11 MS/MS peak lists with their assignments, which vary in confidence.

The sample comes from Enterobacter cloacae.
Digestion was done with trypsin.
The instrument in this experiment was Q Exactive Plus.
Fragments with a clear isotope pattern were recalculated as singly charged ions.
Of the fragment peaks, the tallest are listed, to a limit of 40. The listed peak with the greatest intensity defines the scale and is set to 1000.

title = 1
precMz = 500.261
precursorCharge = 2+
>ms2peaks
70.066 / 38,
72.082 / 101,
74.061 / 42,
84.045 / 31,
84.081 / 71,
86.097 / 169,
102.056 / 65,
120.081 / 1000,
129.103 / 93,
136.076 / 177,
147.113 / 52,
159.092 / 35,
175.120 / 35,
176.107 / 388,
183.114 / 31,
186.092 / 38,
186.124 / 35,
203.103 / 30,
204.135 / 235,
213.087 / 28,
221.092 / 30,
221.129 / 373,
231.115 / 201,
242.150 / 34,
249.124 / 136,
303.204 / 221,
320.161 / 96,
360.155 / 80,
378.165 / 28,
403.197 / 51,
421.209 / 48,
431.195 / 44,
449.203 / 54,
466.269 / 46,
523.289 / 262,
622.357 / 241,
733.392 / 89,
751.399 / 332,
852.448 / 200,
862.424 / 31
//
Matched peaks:
  147.113 y1+ +K
  204.135 y2+ +G
  303.204 y3+ +V
  466.269 y4+ +Y
  523.289 y5+ +G
  622.357 y6+ +V
  751.399 y7+ +E
  852.448 y8+ +T
  249.124 b2+ +FT
  378.165 b3+ +E
  129.103 y1-H2O+
  186.124 y2-H2O+
  733.392 y7-H2O+
  231.115 b2-H2O+
  360.155 b3-H2O+
  221.129 a2+
  221.092 internal-GY
  320.161 internal-VGY
  449.203 internal-EVGY
  72.082 Imm-V
  74.061 Imm-T
  84.045 Imm-E-H2O
  84.081 Imm-K-NH3
  102.056 Imm-E
  120.081 Imm-F
  136.076 Imm-Y
Candidate: FTEVGYVGK (0.99)
PTMs: none
Molecular formula: C47H70N10O14
Explained intensity: 81%
Organism: Enterobacter cloacae

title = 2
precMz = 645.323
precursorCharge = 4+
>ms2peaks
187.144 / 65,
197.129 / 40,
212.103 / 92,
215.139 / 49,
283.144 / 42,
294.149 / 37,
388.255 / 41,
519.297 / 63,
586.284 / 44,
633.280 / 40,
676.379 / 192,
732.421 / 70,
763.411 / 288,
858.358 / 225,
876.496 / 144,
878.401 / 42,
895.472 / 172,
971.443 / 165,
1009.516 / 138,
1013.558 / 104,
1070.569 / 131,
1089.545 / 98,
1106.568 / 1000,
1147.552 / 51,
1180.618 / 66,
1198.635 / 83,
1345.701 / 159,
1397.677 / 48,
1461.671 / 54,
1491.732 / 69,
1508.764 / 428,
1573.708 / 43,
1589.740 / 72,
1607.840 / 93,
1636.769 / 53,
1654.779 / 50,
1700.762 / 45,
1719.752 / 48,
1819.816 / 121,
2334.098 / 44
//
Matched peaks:
  676.379 y6+
  763.411 y7+ +S
  876.496 y8+ +I
  1013.558 y9+ +H
  1070.569 y10+ +G
  1198.635 y11+ +Q
  1345.701 y12+ +F
  1508.764 y13+ +Y
  1607.840 y14+ +V
  858.358 b9+
  971.443 b10+ +L
  1180.618 y11-H2O+
  1491.732 y13-NH3+
Candidate: AANEKDGGDLVYFQGHISPGIYAR (0.90)
PTMs: none
Molecular formula: C115H172N32O36
Explained intensity: 45%

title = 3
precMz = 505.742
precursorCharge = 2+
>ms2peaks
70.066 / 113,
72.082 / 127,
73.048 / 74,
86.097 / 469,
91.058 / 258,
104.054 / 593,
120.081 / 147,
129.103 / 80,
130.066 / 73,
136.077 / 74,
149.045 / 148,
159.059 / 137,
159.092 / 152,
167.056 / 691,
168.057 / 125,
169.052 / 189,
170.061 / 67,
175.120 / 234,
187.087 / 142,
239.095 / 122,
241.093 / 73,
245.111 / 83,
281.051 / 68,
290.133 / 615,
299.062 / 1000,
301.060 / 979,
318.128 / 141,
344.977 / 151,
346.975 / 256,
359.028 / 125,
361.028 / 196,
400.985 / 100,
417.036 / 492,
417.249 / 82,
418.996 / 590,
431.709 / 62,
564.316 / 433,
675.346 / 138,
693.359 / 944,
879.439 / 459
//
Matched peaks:
  175.120 y1+ +R
  417.249 y3+ +LE
  564.316 y4+ +F
  693.359 y5+ +E
  879.439 y6+ +W
  318.128 b2+ +MW
  675.346 y5-H2O+
  431.709 y6-NH3++
  290.133 a2+
  86.097 Imm-L/I
  104.054 Imm-M
  120.081 Imm-F
  159.092 Imm-W
Candidate: MWEFLER (0.99)
PTMs: none
Molecular formula: C47H67N11O12S
Explained intensity: 41%
Organism: Enterobacter cloacae

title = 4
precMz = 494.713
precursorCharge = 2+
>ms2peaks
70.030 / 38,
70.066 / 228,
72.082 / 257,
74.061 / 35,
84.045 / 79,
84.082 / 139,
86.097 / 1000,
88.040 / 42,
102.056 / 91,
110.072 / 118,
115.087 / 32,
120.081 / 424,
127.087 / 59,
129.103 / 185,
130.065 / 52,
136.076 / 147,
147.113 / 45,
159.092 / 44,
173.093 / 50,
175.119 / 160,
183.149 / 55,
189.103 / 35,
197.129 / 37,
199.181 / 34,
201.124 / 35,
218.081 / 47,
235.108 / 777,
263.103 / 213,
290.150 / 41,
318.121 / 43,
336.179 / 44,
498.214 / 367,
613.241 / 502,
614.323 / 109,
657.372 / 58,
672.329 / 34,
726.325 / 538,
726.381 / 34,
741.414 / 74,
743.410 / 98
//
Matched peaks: nothing assigned
Candidate: unknown

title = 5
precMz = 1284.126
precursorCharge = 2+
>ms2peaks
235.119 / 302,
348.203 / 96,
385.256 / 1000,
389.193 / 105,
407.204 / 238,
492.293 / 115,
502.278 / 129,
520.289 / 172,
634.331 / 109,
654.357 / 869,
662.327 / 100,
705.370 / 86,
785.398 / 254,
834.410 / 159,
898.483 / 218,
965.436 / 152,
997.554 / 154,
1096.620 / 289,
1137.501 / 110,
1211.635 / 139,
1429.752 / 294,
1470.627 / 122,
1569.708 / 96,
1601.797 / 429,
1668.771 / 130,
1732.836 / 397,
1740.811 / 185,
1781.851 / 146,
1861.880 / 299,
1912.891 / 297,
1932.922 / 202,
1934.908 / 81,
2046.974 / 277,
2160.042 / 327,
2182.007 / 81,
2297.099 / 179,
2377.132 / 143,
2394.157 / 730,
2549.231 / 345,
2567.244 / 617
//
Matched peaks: nothing assigned
Candidate: no reliable match

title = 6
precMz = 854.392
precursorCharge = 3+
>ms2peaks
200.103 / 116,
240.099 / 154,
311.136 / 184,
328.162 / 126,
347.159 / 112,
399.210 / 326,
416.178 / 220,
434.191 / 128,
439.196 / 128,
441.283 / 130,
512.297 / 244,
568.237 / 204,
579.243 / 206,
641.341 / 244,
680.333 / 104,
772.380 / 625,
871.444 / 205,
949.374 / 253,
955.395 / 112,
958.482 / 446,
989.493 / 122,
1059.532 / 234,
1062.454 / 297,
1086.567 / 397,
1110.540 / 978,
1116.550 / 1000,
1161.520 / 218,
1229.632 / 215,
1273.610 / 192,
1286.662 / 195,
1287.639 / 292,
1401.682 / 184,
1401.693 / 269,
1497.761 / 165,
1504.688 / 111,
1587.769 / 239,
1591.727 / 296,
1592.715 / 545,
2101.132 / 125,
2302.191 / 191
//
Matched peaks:
  399.210 y3+ +SHR
  200.103 b2+ +QA
  328.162 b3+ +Q
  311.136 b3-NH3+
  439.196 b4-NH3+
  568.237 b5-NH3+
  680.333 b6-H2O+
  955.395 b8-H2O+
Candidate: QAQQELC[+57.0215]DWNGLGTSVM[+15.9949]EVSHR (0.60)

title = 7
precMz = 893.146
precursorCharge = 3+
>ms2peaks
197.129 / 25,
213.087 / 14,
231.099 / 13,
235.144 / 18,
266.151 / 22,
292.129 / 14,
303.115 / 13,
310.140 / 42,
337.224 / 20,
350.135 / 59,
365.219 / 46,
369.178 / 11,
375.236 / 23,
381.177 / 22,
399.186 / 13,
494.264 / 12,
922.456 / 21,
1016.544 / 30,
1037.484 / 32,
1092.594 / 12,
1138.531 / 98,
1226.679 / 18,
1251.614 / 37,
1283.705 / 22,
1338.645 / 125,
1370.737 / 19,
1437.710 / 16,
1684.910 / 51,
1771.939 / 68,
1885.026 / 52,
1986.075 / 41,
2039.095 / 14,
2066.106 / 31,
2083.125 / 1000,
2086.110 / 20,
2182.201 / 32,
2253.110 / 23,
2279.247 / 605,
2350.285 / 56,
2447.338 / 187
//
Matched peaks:
  375.236 y3+ +TVR
  1684.910 y15+
  1771.939 y16+ +S
  1885.026 y17+ +L
  1986.075 y18+ +T
  2083.125 y19+ +P
  2182.201 y20+ +V
  2279.247 y21+ +P
  2350.285 y22+ +A
  2447.338 y23+ +P
  231.099 b2+ +ET
  399.186 b4+ +PA
  2066.106 y19-NH3+
  213.087 b2-H2O+
  310.140 b3-H2O+
  381.177 b4-H2O+
  197.129 internal-PV
  266.151 internal-PAP
  365.219 internal-PAPV
Candidate: ETPAPVPTLSPLRPEAVSIMTDTVR (0.90); ETPAPVPTLSPLRAEPVSIMTDTVR (0.10)
Different peptides fit this precursor.
PTMs: none
Molecular formula: C117H197N31O38S
Explained intensity: 79%
Organism: Enterobacter cloacae

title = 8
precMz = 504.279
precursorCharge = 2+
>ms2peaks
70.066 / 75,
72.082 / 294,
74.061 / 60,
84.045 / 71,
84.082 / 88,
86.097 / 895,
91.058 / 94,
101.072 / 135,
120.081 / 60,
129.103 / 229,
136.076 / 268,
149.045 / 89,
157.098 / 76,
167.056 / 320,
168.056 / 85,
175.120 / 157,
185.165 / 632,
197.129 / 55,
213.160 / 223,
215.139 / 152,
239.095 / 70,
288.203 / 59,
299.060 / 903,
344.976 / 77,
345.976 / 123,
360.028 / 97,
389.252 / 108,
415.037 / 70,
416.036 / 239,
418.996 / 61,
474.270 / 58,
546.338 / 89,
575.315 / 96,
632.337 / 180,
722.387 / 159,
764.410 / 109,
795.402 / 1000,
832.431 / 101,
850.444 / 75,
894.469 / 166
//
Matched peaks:
  175.120 y1+ +R
  389.252 y3+ +LT
  632.337 y5+ +QD
  795.402 y6+ +Y
  894.469 y7+ +V
  213.160 b2+ +IV
  185.165 a2+
  197.129 internal-LT-H2O
  215.139 internal-LT
  72.082 Imm-V
  74.061 Imm-T
  84.045 Imm-Q-NH3
  86.097 Imm-L/I
  101.072 Imm-Q
  136.076 Imm-Y
Candidate: IVYQDLTR (0.85)
PTMs: none
Molecular formula: C45H74N12O14
Explained intensity: 56%

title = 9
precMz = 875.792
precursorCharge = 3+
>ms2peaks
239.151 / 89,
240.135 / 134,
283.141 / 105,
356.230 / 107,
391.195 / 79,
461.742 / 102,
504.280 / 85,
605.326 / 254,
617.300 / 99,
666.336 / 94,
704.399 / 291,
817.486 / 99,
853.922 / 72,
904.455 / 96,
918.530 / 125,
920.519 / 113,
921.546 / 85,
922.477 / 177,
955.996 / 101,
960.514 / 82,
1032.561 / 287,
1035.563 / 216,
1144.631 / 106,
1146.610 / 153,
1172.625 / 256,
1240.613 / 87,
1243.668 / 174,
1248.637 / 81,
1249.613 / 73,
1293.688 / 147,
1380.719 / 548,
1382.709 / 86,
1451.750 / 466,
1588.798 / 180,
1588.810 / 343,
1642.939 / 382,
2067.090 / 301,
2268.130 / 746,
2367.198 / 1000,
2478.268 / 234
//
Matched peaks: nothing assigned
Candidate: none found

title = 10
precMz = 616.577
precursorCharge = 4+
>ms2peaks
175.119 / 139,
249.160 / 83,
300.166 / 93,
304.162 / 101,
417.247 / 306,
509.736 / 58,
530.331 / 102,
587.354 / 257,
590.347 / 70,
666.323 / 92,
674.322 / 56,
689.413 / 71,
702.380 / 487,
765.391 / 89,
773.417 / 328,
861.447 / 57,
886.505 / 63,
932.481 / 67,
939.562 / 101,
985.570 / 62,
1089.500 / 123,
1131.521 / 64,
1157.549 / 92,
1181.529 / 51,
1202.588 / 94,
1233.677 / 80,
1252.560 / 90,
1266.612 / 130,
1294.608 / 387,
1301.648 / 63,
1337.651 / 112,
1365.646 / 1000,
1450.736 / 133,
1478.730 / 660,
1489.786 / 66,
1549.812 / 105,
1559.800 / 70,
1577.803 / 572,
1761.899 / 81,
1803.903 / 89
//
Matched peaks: nothing assigned
Candidate: none found

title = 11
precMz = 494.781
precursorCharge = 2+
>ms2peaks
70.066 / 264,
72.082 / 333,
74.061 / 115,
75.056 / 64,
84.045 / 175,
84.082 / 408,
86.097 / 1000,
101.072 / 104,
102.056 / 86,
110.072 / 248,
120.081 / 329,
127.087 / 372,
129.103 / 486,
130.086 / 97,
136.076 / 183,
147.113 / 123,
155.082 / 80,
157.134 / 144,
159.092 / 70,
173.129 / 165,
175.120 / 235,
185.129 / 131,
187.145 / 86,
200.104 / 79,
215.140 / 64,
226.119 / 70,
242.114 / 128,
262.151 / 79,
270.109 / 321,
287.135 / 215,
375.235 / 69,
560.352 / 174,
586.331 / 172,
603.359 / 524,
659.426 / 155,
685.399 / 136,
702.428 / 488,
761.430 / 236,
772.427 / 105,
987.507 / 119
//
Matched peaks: nothing assigned
Candidate: no confident match